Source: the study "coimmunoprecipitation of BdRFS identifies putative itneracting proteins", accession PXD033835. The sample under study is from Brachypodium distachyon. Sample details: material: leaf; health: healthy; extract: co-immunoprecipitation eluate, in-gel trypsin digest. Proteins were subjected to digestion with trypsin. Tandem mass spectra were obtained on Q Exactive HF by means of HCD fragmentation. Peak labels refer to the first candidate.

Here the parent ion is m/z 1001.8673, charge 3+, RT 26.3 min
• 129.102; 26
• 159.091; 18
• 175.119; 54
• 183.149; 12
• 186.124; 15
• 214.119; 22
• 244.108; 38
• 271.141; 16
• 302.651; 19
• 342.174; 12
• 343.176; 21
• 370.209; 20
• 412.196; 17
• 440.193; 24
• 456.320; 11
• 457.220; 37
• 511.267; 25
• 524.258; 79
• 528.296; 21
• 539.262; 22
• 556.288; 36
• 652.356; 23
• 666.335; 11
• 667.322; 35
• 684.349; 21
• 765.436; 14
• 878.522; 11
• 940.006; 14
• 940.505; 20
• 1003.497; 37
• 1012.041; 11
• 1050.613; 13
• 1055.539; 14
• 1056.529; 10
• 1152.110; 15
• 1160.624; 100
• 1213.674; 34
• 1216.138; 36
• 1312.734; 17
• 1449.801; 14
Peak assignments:
  175.119 y1
  524.258 y4
  652.356 y5
  765.436 y6
  878.522 y7
  1050.613 y9
  1213.674 y10
  1312.734 y11
  1449.801 y12
  940.006 y16^2+
  1012.041 y18^2+
  1055.539 y19^2+
  1160.624 y21^2+
  244.108 b2
  343.176 b3
  457.220 b4
  556.288 b5
  684.349 b6
  1152.110 y21-NH3^2+
  1216.138 y22-NH3^2+
  440.193 b4-NH3
  539.262 b5-NH3
  666.335 b6-H2O
  667.322 b6-NH3
  528.296 a5
  186.124 int(VN-CO)
  214.119 int(VN)
  271.141 int(GVN)
  370.209 int(GVNV)
  159.091 Imm-W
  940.505 y16^2+ isotope
Matches:
  WGVNVQPLSGSPANFHVYTALLKPHDR 0.90
Modifications: none
Chemical formula: C138H207N39O37
Theoretical neutral mass: 3002.5515 Da
Protein: Serine hydroxymethyltransferase (LOC100843106, I1GNI8)
Measured neutral mass: 3002.580 Da
Stretches of unproven order: W1-G2, P7-L8, G10-S11, P12-F15, T19-A20, P24-D26